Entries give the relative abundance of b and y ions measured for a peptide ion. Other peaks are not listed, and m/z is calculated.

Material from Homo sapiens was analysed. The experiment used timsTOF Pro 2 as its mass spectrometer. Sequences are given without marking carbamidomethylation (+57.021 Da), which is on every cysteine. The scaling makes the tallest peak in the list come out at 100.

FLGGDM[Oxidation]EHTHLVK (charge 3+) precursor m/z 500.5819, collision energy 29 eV
246.181 : 21 = y2
261.160 : 23 = b2
359.265 : 18 = y3
496.324 : 10 = y4
505.758 : 22 = y8^2+
563.271 : 17 = y9^2+
591.782 : 21 = y10^2+
597.372 : 38 = y5
620.293 : 100 = y11^2+
637.265 : 14 = b6
676.835 : 44 = y12^2+
734.431 : 33 = y6
863.473 : 46 = y7
1141.473 : 2 = b10

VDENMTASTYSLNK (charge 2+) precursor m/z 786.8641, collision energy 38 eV
344.145 : 49 = b3
458.188 : 100 = b4
461.272 : 29 = y4
589.229 : 52 = b5
624.335 : 26 = y5
725.383 : 41 = y6
812.415 : 92 = y7
848.345 : 46 = b8
883.452 : 77 = y8
984.500 : 54 = y9
1115.540 : 39 = y10

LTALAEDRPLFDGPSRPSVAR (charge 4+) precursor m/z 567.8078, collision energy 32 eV
215.139 : 15 = b2
286.176 : 17 = b3
345.224 : 6 = y3
432.257 : 8 = y4
435.251 : 11 = y8^2+
463.762 : 100 = y9^2+
470.297 : 10 = b5
521.275 : 16 = y10^2+
529.309 : 34 = y5
540.806 : 3 = b10^2+
594.810 : 11 = y11^2+
651.352 : 10 = y12^2+
685.410 : 4 = y6
699.878 : 36 = y13^2+
700.364 : 8 = b13^2+
777.929 : 9 = y14^2+
835.442 : 6 = y15^2+
926.517 : 10 = y9
962.500 : 5 = b18^2+

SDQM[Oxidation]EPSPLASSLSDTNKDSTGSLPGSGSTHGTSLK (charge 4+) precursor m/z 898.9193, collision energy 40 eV
331.125 : 36 = b3
478.160 : 71 = b4
564.786 : 100 = y12^2+
607.203 : 28 = b5
621.328 : 74 = y13^2+
642.357 : 36 = y6
743.405 : 79 = y7
787.394 : 96 = y17^2+
791.288 : 24 = b7
830.437 : 52 = y8
844.908 : 14 = y18^2+
887.458 : 38 = y9
974.490 : 50 = y10
1001.424 : 37 = b9
1031.512 : 84 = y11
1128.564 : 49 = y12
1132.995 : 55 = b22^2+
1159.494 : 16 = b11
1246.526 : 41 = b12
1261.104 : 39 = y26^2+

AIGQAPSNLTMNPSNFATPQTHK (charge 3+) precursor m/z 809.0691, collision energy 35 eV
370.208 : 33 = b4
385.219 : 35 = y3
441.246 : 94 = b5
465.246 : 20 = y8^2+
513.278 : 20 = y4
522.267 : 43 = y9^2+
610.331 : 38 = y5
614.309 : 41 = y11^2+
625.330 : 23 = b7
671.331 : 33 = y12^2+
711.378 : 30 = y6
782.416 : 36 = y7
787.375 : 29 = y14^2+
852.457 : 17 = b9
929.484 : 16 = y8
944.455 : 21 = y17^2+
953.505 : 26 = b10
992.981 : 100 = y18^2+
1028.500 : 30 = y19^2+
1043.527 : 16 = y9
1084.546 : 7 = b11
1092.529 : 31 = y20^2+
1121.039 : 26 = y21^2+
1130.559 : 23 = y10
1227.612 : 20 = y11
1341.655 : 22 = y12